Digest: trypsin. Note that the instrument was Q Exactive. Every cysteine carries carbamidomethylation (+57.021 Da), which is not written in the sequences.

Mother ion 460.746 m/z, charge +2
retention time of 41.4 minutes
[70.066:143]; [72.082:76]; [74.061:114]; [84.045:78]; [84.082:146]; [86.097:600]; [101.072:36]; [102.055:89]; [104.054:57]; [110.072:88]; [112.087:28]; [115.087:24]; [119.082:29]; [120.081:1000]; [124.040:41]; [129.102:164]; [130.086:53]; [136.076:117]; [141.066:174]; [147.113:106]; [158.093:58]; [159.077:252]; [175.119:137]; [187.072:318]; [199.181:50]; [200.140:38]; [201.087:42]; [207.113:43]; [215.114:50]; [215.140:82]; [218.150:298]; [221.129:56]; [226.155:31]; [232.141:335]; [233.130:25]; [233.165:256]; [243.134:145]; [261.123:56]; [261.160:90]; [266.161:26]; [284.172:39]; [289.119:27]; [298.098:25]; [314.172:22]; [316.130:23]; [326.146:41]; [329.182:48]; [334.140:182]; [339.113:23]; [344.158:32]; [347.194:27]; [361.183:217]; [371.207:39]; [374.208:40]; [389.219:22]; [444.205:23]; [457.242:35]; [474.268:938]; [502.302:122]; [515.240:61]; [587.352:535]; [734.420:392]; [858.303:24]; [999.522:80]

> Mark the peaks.
175.119 y1, 232.141 y2, 361.183 y3, 474.268 y4, 587.352 y5, 734.420 y6, 187.072 b2, 334.140 b3, 158.093 y1-NH3, 215.114 y2-NH3, 344.158 y3-NH3, 457.242 y4-NH3, 316.130 b3-H2O, 159.077 a2, 215.140 int(IE-CO), 233.165 int(FI-CO), 243.134 int(IE), 261.160 int(FI), 84.045 immonium E-H2O, 86.097 immonium L/I, 102.055 immonium E, 112.087 immonium R-NH3, 120.081 immonium F

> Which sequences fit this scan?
{"GEFIIEGR": "confident, 99%"}
Likely interfering peptide: KPYLITQSDFMACHK (4+), giving 147.113 y1, 226.155 b2, 284.172 y2, 389.219 b3, 444.205 y3, 502.302 b4, 515.240 y4